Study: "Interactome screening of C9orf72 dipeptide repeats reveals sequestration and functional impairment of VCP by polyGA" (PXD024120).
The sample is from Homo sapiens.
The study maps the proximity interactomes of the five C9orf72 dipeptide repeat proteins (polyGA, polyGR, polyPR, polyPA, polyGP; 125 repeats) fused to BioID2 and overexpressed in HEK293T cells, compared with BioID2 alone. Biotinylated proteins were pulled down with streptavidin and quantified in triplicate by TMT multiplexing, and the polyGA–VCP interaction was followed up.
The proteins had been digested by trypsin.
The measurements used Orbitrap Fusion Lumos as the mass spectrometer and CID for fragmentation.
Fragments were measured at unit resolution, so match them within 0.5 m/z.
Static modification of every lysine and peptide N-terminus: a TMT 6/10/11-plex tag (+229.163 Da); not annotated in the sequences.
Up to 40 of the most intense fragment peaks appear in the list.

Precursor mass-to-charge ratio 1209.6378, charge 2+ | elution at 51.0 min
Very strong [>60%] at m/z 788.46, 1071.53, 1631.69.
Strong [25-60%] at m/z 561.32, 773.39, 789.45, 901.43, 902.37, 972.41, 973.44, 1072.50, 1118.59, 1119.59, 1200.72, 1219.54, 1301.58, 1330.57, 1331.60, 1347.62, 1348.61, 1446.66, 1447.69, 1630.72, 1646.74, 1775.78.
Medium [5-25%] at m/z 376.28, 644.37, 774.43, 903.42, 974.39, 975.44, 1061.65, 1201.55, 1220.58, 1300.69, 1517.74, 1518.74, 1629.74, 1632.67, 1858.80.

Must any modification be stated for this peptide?
No.

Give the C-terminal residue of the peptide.
Lysine (K)

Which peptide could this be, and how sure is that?
1) SPMVEQAVQTGSADNLNAK: confident

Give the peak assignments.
{"y1": 376.28, "y3": 561.32, "b4": 644.37, "b5": 773.39, "b5 isotope": 774.43, "y5": 788.46, "y5 isotope": 789.45, "b6": 901.43, "b7": 972.41, "y8": 1061.65, "b8": 1071.53, "b8 isotope": 1072.50, "y9": 1118.59, "y9 isotope": 1119.59, "prec-H2O²⁺": 1200.72, "y10": 1219.54, "y10 isotope": 1220.58, "b10": 1300.69, "y11": 1347.62, "y11 isotope": 1348.61, "y12": 1446.66, "y12 isotope": 1447.69, "y13": 1517.74, "y13 isotope": 1518.74, "b14": 1630.72}

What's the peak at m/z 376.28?
Identity of m/z 376.28: y1 - the last residue (K), charge 1+.

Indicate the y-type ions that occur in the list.
y1, y3, y5, y8, y9, y10, y11, y12 and y13.